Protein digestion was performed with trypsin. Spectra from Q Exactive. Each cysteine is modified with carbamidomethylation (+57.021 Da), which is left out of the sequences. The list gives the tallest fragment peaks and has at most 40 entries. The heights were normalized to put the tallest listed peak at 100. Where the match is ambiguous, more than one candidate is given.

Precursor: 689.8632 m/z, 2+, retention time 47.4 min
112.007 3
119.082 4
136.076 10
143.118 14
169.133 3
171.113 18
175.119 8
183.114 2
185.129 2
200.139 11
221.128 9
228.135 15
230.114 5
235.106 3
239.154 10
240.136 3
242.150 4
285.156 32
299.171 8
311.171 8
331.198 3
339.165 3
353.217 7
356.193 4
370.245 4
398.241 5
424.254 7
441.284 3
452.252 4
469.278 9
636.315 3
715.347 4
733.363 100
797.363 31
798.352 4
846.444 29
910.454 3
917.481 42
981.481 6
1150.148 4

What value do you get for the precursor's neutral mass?
1377.712 Da, calculated as (m/z − 1.00728) × 2.

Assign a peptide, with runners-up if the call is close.
- GLNIALPSGAYM[+15.9949]R (almost certain, 99%)

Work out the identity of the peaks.
mz,ion
175.119,y1
797.363,y7
910.454,y8
981.481,y9
171.113,b2
285.156,b3
398.241,b4
469.278,b5
636.315,y6-CH4SO
733.363,y7-CH4SO
846.444,y8-CH4SO
917.481,y9-CH4SO
452.252,b5-NH3
143.118,a2
370.245,a4
441.284,a5
299.171,internal-NIA
136.076,imm Y

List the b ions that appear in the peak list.
b2, b3, b4 and b5.

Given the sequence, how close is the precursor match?
The mass error is +3.2 ppm, as the calculated m/z is 689.8610.

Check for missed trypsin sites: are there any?
Missed cleavages: none.